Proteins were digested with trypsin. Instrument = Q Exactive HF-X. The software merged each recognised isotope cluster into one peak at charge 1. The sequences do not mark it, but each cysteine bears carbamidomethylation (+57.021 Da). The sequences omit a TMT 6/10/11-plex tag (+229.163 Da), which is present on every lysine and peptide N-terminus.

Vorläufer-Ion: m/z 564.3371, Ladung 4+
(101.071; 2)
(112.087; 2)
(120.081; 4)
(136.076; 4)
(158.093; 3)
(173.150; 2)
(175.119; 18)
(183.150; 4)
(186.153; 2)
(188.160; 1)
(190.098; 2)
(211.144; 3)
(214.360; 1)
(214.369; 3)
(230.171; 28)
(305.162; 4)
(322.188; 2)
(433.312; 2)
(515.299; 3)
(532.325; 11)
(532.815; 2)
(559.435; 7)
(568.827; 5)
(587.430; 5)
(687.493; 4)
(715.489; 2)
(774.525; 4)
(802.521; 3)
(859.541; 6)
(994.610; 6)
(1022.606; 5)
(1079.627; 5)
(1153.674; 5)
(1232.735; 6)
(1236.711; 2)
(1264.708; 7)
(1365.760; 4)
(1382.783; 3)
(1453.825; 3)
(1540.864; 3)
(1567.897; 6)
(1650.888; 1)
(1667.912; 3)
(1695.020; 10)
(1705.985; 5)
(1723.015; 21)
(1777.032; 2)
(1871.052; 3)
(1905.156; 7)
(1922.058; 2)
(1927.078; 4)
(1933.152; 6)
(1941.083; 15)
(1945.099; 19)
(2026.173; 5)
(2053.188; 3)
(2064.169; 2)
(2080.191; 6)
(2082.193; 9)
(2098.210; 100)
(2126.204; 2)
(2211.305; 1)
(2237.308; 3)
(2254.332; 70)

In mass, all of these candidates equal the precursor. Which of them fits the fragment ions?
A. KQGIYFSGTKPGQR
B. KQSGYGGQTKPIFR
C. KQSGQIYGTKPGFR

Candidate B: KQSGYGGQTKPIFR.

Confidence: almost certain
Marked peaks:
y1 +R	175.119
y2 +F	322.188
y4 +PI	532.325
y9	1232.735
y13	1667.912
b1 +K	587.430
b2 +Q	715.489
b3 +S	802.521
b4 +G	859.541
b5 +Y	1022.606
b6 +G	1079.627
b7++ +G	568.827
b8 +Q	1264.708
b9 +T	1365.760
b10 +K	1723.015
b12 +PI	1933.152
y1-NH3	158.093
y2-NH3	305.162
y4-NH3	515.299
y13-NH3	1650.888
b10-NH3	1705.985
a1	559.435
a2	687.493
a3	774.525
a5	994.610
a8	1236.711
a10	1695.020
a12	1905.156
precursor	2254.332
immonium Q	101.071
immonium R-NH3	112.087
immonium F	120.081
immonium Y	136.076
tag ion	230.171